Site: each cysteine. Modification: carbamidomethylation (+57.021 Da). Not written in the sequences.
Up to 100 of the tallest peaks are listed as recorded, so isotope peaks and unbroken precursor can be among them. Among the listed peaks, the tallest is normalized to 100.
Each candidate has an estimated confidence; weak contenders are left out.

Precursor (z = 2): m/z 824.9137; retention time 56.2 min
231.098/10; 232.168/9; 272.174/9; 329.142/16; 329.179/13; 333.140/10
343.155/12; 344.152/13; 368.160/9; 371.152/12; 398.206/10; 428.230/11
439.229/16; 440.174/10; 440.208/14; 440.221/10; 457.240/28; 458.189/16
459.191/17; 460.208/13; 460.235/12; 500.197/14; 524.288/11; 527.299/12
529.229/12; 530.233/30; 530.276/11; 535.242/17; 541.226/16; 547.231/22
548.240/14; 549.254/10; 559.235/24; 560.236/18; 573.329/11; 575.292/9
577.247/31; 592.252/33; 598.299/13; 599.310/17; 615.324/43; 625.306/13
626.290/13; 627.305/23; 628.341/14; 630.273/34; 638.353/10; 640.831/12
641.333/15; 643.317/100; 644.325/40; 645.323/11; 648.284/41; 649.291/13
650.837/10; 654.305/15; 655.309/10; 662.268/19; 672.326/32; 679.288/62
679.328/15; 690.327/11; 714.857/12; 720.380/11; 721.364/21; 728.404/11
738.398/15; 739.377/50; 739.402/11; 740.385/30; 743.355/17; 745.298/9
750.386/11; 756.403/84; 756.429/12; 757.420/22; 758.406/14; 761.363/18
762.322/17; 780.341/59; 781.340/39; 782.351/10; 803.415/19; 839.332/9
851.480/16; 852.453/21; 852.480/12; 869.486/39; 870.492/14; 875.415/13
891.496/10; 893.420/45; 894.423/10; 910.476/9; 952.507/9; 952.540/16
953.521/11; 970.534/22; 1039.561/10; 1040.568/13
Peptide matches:
* INTQWLLTSGTTEAN: 0.99
Calculated mass: 1647.8104 Da
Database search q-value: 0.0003
Source protein: Streptavidin (P22629)
Location: 128-142
Taxon: Streptomyces avidinii
Termini: one end was not made by the enzyme
Stretches of unproven order: I1-T3, G10-T12, E13-N15
Fragment assignments:
  643.32 b5+
  756.40 b6+
  679.29 y7+
  780.34 y8+
  739.38 b6-NH3+
  893.42 y9+
  615.32 a5+
  644.33 b5+ isotope
  781.34 y8+ isotope
  869.49 b7+
  592.25 y6+
  530.23 internal-NTQW
  740.39 b6-NH3+ isotope
  457.24 b4+
  970.53 b8+
  852.45 b7-NH3+
  662.27 y7-NH3+
  762.32 y8-H2O+
  851.48 b7-H2O+
  439.23 b4-H2O+
  738.40 b6-H2O+
  870.49 b7+ isotope
  440.21 b4-NH3+
  329.18 b3+
  626.29 b5-NH3+
  625.31 b5-H2O+
  875.42 y9-H2O+
  852.48 b7-H2O+ isotope
  739.40 b6-H2O+ isotope
  728.40 a6+
  428.23 internal-QWL
  645.32 b5+ 2nd isotope
  894.42 y9+ isotope
  231.10 internal-TE
  333.14 y3+
  1039.56 b9-H2O+

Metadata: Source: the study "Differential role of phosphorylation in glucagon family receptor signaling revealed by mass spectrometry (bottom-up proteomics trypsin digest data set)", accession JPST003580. The sample under study is from Homo sapiens. Experimental condition: strain: FreeStyle 293-F; material: cells; treatment: vehicle (DMSO); time: 10 min. The protease used was trypsin.